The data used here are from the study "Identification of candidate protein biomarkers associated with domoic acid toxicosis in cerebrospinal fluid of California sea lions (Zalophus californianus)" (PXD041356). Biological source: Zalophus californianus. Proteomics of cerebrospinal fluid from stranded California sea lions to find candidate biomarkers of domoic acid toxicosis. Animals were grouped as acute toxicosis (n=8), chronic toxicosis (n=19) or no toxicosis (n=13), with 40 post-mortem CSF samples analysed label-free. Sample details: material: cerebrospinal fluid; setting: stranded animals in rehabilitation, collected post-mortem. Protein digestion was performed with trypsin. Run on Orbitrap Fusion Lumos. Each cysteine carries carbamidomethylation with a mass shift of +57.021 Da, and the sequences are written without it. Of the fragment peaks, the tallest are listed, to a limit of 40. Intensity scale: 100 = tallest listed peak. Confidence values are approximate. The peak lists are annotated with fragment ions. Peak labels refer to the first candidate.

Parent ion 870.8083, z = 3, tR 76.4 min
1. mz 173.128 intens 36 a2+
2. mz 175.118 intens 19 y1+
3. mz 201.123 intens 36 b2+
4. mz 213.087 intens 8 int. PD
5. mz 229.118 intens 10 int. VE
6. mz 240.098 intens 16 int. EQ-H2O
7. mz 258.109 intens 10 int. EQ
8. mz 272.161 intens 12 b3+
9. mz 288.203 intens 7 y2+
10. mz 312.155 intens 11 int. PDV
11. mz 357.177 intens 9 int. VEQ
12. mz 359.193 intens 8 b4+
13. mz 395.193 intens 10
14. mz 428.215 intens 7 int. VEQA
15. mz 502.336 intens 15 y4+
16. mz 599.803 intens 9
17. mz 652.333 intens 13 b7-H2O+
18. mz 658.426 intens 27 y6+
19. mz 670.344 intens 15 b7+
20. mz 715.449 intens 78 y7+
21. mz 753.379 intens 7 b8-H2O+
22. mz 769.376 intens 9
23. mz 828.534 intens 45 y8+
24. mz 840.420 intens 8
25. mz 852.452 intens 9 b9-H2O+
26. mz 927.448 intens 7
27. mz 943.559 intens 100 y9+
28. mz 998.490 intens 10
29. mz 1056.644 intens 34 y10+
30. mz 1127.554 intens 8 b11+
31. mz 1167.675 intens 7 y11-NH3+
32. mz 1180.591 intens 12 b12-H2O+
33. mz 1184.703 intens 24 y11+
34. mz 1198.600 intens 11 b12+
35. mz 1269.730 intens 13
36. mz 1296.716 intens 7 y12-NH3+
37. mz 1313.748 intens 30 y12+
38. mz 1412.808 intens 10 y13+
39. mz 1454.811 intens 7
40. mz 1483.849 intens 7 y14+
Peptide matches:
1) TVASPDVTVEQAVEQIDIGGVTLLR (99%)
PTMs: none
Theoretical neutral mass: 2609.3912 Da
Error: +4.5 ppm
Intensity explained: 90%
Bonds covered: 16 of 24
Protein: Bifunctional purine biosynthesis protein ATIC (ATIC, A0A6J2CSP2)
Measured neutral mass: 2609.403 Da
Residues the ladder does not order: T1-V2, P5-V7, T8-Q11, G20-V21, T22-L23